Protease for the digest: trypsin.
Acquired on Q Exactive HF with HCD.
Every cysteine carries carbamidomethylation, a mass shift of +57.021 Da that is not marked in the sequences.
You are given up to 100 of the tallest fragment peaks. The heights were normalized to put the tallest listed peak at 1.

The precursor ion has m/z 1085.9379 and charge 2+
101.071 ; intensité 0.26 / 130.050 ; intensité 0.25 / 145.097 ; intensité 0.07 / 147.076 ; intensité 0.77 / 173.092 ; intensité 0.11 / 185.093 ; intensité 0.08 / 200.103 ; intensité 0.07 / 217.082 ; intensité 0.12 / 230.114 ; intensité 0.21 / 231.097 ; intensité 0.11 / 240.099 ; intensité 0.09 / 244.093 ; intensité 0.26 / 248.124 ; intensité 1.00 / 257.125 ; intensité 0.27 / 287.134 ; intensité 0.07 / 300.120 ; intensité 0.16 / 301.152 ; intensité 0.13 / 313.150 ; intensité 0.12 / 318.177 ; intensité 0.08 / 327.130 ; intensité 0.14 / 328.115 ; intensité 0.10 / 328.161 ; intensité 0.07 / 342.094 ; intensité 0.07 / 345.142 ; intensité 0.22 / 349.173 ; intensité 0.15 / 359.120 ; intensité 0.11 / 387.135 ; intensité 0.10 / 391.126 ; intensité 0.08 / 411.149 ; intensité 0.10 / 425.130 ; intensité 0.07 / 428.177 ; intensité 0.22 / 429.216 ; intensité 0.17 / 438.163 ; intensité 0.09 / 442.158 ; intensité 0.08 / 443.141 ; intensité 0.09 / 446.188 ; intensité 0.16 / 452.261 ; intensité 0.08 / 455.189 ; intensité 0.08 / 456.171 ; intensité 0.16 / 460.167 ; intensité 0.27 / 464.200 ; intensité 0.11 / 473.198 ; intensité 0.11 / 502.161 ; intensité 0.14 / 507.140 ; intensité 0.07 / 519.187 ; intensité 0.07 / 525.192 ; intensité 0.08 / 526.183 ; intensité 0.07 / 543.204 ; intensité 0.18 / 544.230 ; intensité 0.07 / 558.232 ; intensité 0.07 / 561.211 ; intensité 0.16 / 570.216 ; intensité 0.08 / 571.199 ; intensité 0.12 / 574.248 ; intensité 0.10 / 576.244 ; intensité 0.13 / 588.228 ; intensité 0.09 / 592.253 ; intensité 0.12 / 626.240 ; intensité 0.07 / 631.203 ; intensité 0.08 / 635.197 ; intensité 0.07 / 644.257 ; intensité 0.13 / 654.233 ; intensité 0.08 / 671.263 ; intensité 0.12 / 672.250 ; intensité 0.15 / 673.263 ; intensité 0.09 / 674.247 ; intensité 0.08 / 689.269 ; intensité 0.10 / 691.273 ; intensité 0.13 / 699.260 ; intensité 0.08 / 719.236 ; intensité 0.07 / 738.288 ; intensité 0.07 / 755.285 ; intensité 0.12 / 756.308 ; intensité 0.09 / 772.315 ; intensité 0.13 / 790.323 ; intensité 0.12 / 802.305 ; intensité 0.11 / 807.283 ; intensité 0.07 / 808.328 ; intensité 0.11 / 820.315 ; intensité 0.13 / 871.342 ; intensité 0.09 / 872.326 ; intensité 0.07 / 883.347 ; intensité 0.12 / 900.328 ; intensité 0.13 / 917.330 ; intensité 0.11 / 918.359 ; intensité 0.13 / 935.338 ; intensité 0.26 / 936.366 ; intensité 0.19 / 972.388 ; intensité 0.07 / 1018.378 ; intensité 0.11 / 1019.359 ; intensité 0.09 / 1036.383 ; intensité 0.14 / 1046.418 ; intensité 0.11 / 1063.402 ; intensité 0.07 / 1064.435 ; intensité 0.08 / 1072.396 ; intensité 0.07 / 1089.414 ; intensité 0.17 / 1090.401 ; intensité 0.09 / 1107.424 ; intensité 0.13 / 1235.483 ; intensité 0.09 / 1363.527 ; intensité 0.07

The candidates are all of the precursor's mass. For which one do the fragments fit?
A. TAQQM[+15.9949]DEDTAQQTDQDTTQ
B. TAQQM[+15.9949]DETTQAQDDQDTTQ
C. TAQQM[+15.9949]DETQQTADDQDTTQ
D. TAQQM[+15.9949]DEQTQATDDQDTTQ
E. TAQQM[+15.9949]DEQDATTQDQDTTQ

A (TAQQM[+15.9949]DEDTAQQTDQDTTQ). Count the b and y ions that match: 18 for A, 11 for B, 11 for C, 11 for D and 13 for E.

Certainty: 0.99
What each peak is:
Q immonium 101.071
y1-NH3 130.050
a2 145.097
y1 147.076
b2 173.092
int. AQ 200.103
int. DT 217.082
y2-H2O 230.114
y2-NH3 231.097
int. DQ 244.093
y2 248.124
int. QQ 257.125
b3 301.152
int. QTD-H2O 327.130
int. AQQ 328.161
int. QTD 345.142
y3 349.173
int. DQD 359.120
int. QM[+15.9949]D 391.126
b4 429.216
y4-H2O 446.188
int. TDQD 460.167
y4 464.200
int. QQTD 473.198
int. M[+15.9949]DED 507.140
int. QQM[+15.9949]D 519.187
b5-H2O 558.232
y5-H2O 574.248
b5 576.244
y5 592.253
b6-H2O 673.263
b6-NH3 674.247
y6-H2O 689.269
b6 691.273
y7-H2O 790.323
b7-H2O 802.305
y7 808.328
b7 820.315
b8-CH4SO 871.342
b8-H2O 917.330
b8 935.338
b9-CH4SO 972.388
b9-H2O 1018.378
b9-NH3 1019.359
b9 1036.383
y9 1064.435
b10-H2O 1089.414
b10-NH3 1090.401
b10 1107.424
b11 1235.483
b12 1363.527